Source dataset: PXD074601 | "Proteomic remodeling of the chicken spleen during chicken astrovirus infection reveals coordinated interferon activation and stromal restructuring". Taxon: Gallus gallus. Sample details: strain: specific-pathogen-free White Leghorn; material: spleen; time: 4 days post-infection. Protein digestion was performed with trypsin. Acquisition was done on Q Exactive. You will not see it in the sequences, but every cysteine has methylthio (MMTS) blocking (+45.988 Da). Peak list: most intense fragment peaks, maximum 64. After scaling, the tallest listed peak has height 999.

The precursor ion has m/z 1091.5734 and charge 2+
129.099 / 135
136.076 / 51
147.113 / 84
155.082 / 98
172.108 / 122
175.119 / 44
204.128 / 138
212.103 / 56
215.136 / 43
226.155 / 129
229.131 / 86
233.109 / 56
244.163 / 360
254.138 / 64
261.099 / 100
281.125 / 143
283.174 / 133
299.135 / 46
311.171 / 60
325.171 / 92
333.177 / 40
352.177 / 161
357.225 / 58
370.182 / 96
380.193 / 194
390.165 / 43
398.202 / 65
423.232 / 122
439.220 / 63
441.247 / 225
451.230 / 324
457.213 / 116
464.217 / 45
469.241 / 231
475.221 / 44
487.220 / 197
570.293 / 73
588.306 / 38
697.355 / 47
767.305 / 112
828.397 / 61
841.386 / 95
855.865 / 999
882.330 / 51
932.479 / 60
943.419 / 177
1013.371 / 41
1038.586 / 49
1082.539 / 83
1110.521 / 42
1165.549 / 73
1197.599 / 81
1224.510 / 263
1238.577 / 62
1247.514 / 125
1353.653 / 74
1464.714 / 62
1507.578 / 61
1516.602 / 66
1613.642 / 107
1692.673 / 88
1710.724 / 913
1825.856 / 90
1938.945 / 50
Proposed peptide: EMLTLLQGVHQGAGFQDIPK (0.90)
Chemical formula: C97H156N26O29S; Theoretical neutral mass: 2181.1252 Da; Precursor mass error: +3.2 ppm; Intensity explained: 15%; Bonds covered: 7 of 19; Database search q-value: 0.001; Organism: Gallus gallus; Residues whose order the peaks leave open: E1-T4, L6-V9, H10-Q11, G12-D17
What each peak is: 147.113 y1; 226.155 y2-H2O; 244.163 y2; 457.213 b4-H2O; 475.221 b4; 570.293 b5-H2O; 588.306 b5; 932.479 y9; 1197.599 y11; 1464.714 y14-NH3; 1825.856 b17; 1938.945 b18